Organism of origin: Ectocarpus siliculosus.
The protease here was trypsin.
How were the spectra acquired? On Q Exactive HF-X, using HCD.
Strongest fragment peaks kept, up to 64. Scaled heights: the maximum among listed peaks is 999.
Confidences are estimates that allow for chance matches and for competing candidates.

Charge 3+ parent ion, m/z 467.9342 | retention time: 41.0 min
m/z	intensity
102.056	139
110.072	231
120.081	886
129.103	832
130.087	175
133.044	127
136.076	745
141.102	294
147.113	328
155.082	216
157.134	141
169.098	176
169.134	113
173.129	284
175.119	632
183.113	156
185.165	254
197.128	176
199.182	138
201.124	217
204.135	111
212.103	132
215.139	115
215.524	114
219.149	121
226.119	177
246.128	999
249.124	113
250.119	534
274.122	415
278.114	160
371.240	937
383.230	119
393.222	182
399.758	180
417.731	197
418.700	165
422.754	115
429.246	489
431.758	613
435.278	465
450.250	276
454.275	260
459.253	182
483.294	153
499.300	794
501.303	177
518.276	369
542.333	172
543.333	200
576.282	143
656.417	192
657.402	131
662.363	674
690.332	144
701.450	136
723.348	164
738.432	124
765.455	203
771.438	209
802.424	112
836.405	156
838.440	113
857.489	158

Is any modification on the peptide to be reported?
Yes, it bears oxidation on M10.

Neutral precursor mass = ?
A neutral mass of 1400.781 Da follows from (m/z − 1.00728) × 3.

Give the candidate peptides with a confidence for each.
1. KASLTVGNIM(ox)PVR (confident)

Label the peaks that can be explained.
175.119 y1, 183.113 b2-NH3, 371.240 y3, 383.230 b4-NH3, 454.275 y4-CH4SO, 483.294 b5-H2O, 501.303 b5, 518.276 y4, 771.438 b8, 802.424 y7

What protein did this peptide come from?
Uncharacterized protein (Esi_0092_0010, D7G8U3), residues 93 to 105.

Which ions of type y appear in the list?
y1, y3, y4 and y7.

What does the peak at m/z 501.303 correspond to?
The peak at m/z 501.303 belongs to b5, i.e. the first 5 residues (KASLT), charge 1+.

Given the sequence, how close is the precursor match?
Calculated m/z: 467.9343; error: -0.1 ppm.